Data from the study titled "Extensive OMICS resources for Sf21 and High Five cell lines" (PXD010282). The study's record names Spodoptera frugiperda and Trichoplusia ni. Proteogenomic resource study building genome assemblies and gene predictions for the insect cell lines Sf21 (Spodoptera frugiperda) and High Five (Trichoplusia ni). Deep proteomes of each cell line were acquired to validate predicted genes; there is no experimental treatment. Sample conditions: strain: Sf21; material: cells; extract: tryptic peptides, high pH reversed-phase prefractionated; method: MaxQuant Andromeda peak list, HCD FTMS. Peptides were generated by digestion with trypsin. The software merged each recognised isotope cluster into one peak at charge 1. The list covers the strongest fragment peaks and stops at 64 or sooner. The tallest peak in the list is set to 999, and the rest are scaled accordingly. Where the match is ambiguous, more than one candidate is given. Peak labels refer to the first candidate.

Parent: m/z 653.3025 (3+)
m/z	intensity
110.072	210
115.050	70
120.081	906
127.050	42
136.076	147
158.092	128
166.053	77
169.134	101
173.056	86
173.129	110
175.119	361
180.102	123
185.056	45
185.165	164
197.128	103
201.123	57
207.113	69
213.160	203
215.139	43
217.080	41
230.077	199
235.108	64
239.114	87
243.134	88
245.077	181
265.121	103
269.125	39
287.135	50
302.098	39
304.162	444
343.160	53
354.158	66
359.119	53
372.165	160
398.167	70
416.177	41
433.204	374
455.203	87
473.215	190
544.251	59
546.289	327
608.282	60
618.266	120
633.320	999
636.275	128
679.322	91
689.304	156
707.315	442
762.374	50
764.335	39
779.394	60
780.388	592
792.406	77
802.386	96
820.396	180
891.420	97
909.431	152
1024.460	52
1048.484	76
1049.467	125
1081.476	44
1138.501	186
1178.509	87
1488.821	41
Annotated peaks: H immonium 110.072, int. GG 115.050, F immonium 120.081, Y immonium 136.076, y1-NH3 158.092, int. GD 173.056, int. SI-CO 173.129, y1 175.119, int. SI 201.123, a2 207.113, int. IE-CO 215.139, int. DE-CO 217.080, int. GGD 230.077, b2 235.108, int. HT 239.114, int. IE 243.134, int. DE 245.077, y2-NH3 287.135, int. GDE 302.098, y2 304.162, int. IGGD 343.160, b6^2+ 354.158, int. GGDE 359.119, b3 372.165, y3-NH3 416.177, y3 433.204, b4-H2O 455.203, b4 473.215, y4 546.289, a5 608.282, b5-H2O 618.266, y5 633.320, b5 636.275, a6 679.322, b6-H2O 689.304, b6 707.315, y6-H2O 762.374, y6 780.388, a7 792.406, b7-H2O 802.386, b7 820.396, y7-H2O 891.420, y7 909.431, y8 1024.460, b10 1049.467, y9 1081.476, y10 1138.501, b11 1178.509
Proposed sequence: YAHTYAIGGDEFSIEER, probability 99%
Modified residues: none | Chemical formula: C87H124N22O30 | Theoretical neutral mass: 1956.8854 Da | Precursor error: +0.2 ppm | Matched intensity: 86% | Backbone bonds with an ion: 15 of 16 | Precursor neutral mass: 1956.886 Da | Order not fixed by the main ion series: Y1-A2